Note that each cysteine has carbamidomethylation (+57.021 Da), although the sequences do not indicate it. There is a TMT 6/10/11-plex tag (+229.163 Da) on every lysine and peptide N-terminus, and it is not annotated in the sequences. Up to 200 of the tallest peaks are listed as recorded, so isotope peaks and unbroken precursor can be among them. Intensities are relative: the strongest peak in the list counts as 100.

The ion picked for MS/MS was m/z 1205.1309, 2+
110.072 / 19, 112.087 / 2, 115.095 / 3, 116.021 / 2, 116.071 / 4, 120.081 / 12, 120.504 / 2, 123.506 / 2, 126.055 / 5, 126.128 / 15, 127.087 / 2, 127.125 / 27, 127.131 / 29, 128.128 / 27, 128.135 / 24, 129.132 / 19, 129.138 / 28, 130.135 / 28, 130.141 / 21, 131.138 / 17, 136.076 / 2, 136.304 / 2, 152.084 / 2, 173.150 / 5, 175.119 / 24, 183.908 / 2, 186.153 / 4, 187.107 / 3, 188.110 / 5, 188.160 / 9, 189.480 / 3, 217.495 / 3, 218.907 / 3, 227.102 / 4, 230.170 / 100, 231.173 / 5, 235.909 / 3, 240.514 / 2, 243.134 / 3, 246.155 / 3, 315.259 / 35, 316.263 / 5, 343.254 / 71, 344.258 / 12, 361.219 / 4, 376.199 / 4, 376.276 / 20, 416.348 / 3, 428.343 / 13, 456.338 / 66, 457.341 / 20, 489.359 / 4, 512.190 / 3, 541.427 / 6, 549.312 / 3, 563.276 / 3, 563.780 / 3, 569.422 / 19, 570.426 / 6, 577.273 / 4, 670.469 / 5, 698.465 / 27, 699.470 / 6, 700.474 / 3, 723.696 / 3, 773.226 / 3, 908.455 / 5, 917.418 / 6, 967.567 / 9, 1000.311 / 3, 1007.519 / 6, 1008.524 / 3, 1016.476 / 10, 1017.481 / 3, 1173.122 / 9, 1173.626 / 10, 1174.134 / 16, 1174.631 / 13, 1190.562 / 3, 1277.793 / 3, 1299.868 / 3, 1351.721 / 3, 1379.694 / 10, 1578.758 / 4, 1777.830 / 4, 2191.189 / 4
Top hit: LLLEAM[+15.9949]DELEVAFNNTSVR
Conf.: high, 90%
Not ruled out: none
Chemical formula: C102[13C]4H174N25[15N]O35S | Mass error: +0.5 ppm | Explained intensity: 74% | Bonds covered: 8 of 18 | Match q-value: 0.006 | Order not shown by the fragments: A5-E10, A12-T16, S17-V18
Peak assignments: 112.09 -> R-NH3 immonium; 120.08 -> F immonium; 126.13 -> tag reporter; 127.13 -> tag reporter; 127.13 -> tag reporter; 128.13 -> tag reporter; 128.14 -> tag reporter; 129.13 -> tag reporter; 129.14 -> tag reporter; 130.14 -> tag reporter; 130.14 -> tag reporter; 131.14 -> tag reporter; 175.12 -> y1; 187.11 -> SV internal; 230.17 -> cleaved tag; 231.17 -> cleaved tag isotope; 243.13 -> LE internal; 315.26 -> a1; 316.26 -> a1 isotope; 343.25 -> b1; 344.26 -> b1 isotope; 361.22 -> y3; 428.34 -> a2; 456.34 -> b2; 457.34 -> b2 isotope; 541.43 -> a3; 569.42 -> b3; 570.43 -> b3 isotope; 670.47 -> a4; 698.47 -> b4; 699.47 -> b4 isotope; 700.47 -> b4 2nd isotope; 908.46 -> y8; 967.57 -> b7-CH4SO; 1007.52 -> y9; 1008.52 -> y9 isotope

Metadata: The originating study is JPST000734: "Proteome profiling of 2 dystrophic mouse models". The analysed material came from Mus musculus. Recorded for this sample: strain: C57BL/6 background; material: tibialis anterior muscle; health: mixed: healthy and Duchenne muscular dystrophy models; time: 80 weeks of age; multiplexed genotypes: wild type, mdx, mdx52 (3 mice each); fraction: IEF fraction 21. Digested with trypsin. Instrument: Q Exactive (fragmentation by HCD).